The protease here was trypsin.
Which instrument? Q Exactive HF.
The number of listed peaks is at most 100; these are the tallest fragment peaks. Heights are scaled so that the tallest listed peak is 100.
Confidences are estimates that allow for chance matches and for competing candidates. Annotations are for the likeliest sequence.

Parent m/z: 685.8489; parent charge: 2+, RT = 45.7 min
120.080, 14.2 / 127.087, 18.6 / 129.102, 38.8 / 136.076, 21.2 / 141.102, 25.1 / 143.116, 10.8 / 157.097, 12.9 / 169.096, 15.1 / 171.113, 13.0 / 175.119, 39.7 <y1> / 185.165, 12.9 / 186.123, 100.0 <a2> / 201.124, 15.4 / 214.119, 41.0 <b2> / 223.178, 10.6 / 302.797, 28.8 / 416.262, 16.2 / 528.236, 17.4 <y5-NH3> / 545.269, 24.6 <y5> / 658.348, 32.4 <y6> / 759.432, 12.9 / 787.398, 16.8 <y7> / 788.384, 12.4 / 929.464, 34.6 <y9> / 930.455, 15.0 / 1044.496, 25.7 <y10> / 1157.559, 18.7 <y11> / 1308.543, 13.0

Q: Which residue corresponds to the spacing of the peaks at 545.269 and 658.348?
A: The match is leucine or isoleucine (L/I): gap 113.079, residue mass 113.084.

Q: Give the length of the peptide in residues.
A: 13 residues in total.

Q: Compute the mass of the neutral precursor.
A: 1369.683 Da, where the mass equals 2 times (m/z − 1.00728).

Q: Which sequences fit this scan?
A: NVLDAAELPSADR (confidence 99%)

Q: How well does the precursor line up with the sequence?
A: The deviation from the calculated m/z of 685.8492 is -0.4 ppm.

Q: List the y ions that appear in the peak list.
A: y1, y5, y6, y7, y9, y10 and y11.

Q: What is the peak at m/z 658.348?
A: Assignment for m/z 658.348: y6, i.e. the last 6 residues (LPSADR), charge 1+.

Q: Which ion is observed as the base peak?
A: m/z: 186.123 | Ion: a2 | Description: the first 2 residues (NV), charge 1+, minus CO